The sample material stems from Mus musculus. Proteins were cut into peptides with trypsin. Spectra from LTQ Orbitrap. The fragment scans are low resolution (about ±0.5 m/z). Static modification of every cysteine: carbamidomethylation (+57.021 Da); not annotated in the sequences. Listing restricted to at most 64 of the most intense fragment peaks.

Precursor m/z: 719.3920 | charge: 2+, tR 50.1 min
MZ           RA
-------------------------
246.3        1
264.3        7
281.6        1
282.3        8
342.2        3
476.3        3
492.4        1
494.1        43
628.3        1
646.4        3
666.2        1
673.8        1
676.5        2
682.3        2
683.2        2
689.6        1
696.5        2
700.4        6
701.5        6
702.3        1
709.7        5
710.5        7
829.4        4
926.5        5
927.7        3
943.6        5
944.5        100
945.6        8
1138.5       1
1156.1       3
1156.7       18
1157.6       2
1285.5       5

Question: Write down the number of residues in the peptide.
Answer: The peptide has 12 residues.

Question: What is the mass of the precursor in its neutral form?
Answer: By the relation M = (m/z − 1.00728) × 2, M is 1436.769 Da.

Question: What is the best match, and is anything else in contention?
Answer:
1) R(+6.02)PQVTLQDPDEK(+6.02) (confident)

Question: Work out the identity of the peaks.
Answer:
mz,ion
282.3,y2
494.1,y4
701.5,b6
829.4,b7
944.5,b8
1156.7,b10
1285.5,b11
264.3,y2-H2O
926.5,b8-H2O
710.5,precursor-H2O^2
702.3,b6 13C
945.6,b8 13C
1157.6,b10 13C